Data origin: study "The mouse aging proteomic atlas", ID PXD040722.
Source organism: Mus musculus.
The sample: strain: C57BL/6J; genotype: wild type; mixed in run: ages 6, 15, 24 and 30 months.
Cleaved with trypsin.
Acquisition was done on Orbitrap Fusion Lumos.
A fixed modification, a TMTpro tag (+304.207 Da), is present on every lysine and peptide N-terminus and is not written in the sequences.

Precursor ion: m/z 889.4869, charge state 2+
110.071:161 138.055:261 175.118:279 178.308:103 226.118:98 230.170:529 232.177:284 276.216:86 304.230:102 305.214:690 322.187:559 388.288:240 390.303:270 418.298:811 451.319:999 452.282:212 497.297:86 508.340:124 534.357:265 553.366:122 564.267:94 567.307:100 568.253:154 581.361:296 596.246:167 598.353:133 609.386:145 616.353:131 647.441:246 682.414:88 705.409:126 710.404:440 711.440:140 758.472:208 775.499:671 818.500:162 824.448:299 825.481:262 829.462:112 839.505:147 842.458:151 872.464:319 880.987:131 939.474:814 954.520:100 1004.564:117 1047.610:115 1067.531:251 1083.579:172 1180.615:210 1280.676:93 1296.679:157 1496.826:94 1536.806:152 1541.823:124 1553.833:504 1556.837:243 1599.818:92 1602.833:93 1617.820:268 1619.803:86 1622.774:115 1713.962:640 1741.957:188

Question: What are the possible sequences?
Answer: LYENDQLM(+15.99)K [0.99]

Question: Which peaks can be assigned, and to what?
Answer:
451.319 y1
939.474 b5
418.298 b1
305.214 tag ion
775.499 y4-CH4SO
710.404 b3
824.448 b4
581.361 b2
390.303 a1
534.357 y2-CH4SO
1067.531 b6
647.441 y3-CH4SO
1180.615 b7
1296.679 y8-CH4SO
839.505 y4
711.440 y3
598.353 y2
553.366 a2
1004.564 y6-CH4SO
954.520 y5
682.414 a3

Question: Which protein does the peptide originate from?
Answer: Mast cell protease-11 (Prss34, Q80UR4), residues 102 to 110 (not unique: other genes encoding it, 2).